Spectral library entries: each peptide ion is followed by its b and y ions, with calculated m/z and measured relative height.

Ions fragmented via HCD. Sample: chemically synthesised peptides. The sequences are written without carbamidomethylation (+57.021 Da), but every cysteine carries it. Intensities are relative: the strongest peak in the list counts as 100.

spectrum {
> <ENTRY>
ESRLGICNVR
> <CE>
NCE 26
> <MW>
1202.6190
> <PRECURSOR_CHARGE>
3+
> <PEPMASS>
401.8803
#m/z (Th)|int|annotation
175.1190|10.0|y1
274.1874|9.0|y2
274.6341|13.0|y4^2+
331.1761|2.0|y5^2+
373.1830|1.0|b3
388.2303|41.0|y3
494.2794|5.0|y8^2+
537.7955|16.0|y9^2+
543.2885|18.0|b5
548.2609|100.0|y4
656.3726|7.0|b6
661.3450|4.0|y5
718.3665|2.0|y6
}

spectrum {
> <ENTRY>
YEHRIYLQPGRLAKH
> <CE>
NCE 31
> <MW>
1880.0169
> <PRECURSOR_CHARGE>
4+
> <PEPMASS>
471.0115
#m/z (Th)|int|annotation
156.0768|100.0|y1
293.1132|12.0|b2
293.6403|6.0|b4^2+
312.7007|2.0|y5^2+
350.1823|6.0|b5^2+
389.7378|14.0|y7^2+
430.1721|2.0|b3
431.7140|11.0|b6^2+
453.7670|2.0|y8^2+
484.6246|8.0|y12^3+
488.2560|8.0|b7^2+
510.3091|4.0|y9^2+
530.3110|60.0|y13^3+
533.2914|1.0|b13^3+
552.2853|10.0|b8^2+
573.3251|36.0|y14^3+
575.9897|10.0|b14^3+
586.2732|5.0|b4
591.8408|3.0|y10^2+
624.3940|11.0|y5
648.3828|1.0|y11^2+
699.3573|5.0|b5
726.4333|6.0|y12^2+
778.4683|16.0|y7
799.4335|2.0|b13^2+
862.4206|4.0|b6
975.5047|5.0|b7
1103.5632|1.0|b8
}

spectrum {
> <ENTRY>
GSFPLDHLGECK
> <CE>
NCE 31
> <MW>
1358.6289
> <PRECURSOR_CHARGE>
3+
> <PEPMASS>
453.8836
#m/z (Th)|int|annotation
145.0608|8.0|b2
147.1128|7.0|y1
303.6494|1.0|y5^2+
307.1435|25.0|y2
372.1789|10.0|y6^2+
429.6924|10.0|y7^2+
436.1860|2.0|y3
486.2344|19.0|y8^2+
493.2075|31.0|y4
534.7607|100.0|y9^2+
606.2916|19.0|y5
608.2950|9.0|y10^2+
743.3505|17.0|y6
858.3774|27.0|y7
971.4615|15.0|y8
1068.5143|2.0|y9
}